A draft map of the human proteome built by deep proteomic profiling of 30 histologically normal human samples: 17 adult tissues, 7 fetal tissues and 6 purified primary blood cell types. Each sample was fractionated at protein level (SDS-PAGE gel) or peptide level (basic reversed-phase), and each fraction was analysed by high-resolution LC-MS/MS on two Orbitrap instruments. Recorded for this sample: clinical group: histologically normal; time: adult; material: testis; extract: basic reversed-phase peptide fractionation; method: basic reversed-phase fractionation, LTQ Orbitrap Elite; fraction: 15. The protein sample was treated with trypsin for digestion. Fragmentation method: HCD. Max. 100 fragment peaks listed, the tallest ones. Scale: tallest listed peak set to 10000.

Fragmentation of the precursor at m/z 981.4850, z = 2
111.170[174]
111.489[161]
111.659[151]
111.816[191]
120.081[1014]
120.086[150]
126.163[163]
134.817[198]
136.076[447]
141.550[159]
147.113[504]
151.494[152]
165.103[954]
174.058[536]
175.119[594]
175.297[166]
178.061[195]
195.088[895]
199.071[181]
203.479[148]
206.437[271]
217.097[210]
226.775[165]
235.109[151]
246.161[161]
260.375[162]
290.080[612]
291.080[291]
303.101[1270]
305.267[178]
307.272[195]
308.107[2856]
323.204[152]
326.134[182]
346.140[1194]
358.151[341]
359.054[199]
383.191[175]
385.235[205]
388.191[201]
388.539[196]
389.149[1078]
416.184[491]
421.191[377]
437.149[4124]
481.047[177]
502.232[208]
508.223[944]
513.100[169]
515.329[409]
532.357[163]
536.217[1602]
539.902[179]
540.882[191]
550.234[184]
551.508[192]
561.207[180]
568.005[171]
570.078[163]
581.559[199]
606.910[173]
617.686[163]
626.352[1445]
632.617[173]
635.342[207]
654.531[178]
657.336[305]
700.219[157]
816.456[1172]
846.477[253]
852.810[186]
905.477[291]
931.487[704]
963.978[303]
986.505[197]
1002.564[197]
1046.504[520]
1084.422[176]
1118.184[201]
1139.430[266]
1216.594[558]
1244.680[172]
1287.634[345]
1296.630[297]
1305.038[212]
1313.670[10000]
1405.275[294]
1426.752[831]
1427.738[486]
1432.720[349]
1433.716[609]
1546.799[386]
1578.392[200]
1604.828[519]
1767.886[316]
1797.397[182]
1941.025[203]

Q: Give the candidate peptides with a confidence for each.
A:
1) FC(+57.02)EVIPGLN(+0.98)DTAENLLR (almost certain, 99%)

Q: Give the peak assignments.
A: 175.119 (y1 +R), 515.329 (y4 +NLL), 816.456 (y7 +TAE), 931.487 (y8 +D), 1046.504 (y9 +N(+0.98)), 1313.670 (y12 +PGL), 657.336 (y12^2+), 1426.752 (y13 +I), 308.107 (b2 +FC(+57.02)), 437.149 (b3 +E), 536.217 (b4 +V), 1296.630 (y12-NH3), 508.223 (a4), 290.080 (int C(+57.02)E), 383.191 (int PGLN(+0.98)), 389.149 (int C(+57.02)EV), 502.232 (int C(+57.02)EVI), 120.081 (F immonium)